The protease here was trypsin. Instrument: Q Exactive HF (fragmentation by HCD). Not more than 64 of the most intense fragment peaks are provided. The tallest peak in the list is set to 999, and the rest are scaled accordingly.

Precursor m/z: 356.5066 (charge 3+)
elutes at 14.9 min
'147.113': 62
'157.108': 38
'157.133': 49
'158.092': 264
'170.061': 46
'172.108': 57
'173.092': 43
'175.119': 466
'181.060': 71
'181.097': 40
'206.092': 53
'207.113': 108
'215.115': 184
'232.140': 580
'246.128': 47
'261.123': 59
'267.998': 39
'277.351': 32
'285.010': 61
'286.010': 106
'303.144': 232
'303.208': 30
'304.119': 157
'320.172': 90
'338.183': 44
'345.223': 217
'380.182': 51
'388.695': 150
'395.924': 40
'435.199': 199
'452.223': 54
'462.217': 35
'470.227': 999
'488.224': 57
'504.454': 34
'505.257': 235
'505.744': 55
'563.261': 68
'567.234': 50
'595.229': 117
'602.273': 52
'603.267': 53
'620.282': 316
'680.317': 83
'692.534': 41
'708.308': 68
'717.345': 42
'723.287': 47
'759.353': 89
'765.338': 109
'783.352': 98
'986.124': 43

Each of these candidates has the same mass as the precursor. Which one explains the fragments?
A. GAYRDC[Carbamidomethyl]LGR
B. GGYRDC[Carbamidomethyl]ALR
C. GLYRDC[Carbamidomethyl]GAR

The answer is A.

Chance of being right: 99%
Peak labels:
157.108: y(1)-H2O
158.092: y(1)-NH3
175.119: y(1)
215.115: y(2)-NH3
232.140: y(2)
320.172: internal YR
345.223: y(3)
380.182: y(6)-NH3(2+)
388.695: y(6)(2+)
435.199: internal YRD
470.227: y(7)(2+)
488.224: y(4)-NH3
505.257: y(4)
505.744: y(8)(2+)
563.261: b(5)
595.229: internal YRDC[Carbamidomethyl]
602.273: y(5)-H2O
620.282: y(5)
723.287: b(6)
759.353: y(6)-NH3